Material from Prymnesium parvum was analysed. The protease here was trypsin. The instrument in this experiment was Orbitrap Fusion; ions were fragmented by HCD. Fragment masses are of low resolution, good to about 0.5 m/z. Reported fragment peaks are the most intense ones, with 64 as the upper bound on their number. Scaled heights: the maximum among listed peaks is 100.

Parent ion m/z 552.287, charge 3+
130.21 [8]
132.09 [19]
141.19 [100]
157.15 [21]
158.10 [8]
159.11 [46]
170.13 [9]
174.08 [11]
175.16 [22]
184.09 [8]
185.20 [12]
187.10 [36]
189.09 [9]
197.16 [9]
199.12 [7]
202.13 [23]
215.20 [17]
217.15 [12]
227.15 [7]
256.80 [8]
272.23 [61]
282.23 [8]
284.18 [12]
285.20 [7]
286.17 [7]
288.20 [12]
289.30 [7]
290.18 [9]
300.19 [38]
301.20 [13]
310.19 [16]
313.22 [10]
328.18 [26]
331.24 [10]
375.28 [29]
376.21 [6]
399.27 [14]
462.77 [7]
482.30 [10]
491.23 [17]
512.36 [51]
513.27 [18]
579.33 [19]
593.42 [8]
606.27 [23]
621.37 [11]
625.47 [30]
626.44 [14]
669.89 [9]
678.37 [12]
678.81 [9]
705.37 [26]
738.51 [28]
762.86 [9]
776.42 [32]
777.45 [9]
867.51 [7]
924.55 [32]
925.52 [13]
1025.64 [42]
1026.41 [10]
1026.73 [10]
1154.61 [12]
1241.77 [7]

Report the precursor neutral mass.
1653.839 Da = 3 × (m/z − 1.00728).

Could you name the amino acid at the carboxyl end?
It is arginine (R).

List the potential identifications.
LWNSETGELLHSLR
Chance of being right: 0.99
Close rivals: none found

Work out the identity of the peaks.
175.16	y1
288.20	y2
375.28	y3
512.36	y4
256.80	y4 2+
625.47	y5
313.22	y5 2+
738.51	y6
867.51	y7
290.18	y7 3+
924.55	y8
462.77	y8 2+
1025.64	y9
1154.61	y10
1241.77	y11
621.37	y11 2+
678.37	y12 2+
300.19	b2
157.15	y1-H2O
282.23	b2-H2O
272.23	a2
159.11	imm W
376.21	y3 M+1
626.44	y5 M+1
925.52	y8 M+1

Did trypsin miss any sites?
Missed cleavages: none.

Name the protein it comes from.
Dynein assembly factor with WD repeat domains 1 (AB1Y20_016701, A0AB34IC54), residues 174 to 187.

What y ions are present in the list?
y1, y2, y3, y4, y5, y6, y7, y8, y9, y10, y11 and y12.

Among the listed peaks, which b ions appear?
b2.